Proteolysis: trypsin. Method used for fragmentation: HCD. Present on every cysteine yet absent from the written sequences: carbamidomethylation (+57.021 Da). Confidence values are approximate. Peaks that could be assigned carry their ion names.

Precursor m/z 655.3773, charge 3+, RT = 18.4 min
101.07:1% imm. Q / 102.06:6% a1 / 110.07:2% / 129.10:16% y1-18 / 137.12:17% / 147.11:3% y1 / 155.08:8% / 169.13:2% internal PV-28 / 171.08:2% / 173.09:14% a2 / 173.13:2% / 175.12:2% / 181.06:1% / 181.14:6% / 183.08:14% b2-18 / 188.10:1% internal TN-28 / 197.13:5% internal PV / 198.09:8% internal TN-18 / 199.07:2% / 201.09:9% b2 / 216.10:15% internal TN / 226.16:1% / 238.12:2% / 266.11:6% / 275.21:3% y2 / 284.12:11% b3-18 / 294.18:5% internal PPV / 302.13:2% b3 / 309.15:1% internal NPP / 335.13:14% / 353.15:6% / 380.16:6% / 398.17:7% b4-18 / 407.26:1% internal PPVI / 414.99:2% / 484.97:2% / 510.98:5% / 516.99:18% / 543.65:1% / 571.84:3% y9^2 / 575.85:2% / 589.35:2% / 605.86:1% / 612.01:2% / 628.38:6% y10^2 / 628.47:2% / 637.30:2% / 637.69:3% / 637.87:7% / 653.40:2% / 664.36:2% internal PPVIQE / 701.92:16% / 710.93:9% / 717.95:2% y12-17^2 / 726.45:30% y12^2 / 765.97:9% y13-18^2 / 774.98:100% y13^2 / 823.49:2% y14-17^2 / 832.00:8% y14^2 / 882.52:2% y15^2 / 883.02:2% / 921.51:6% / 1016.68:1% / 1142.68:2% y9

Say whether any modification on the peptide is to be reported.
None to report.

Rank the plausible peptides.
EATNPPVIQEEKPKKKK
Confidence in the match: 0.99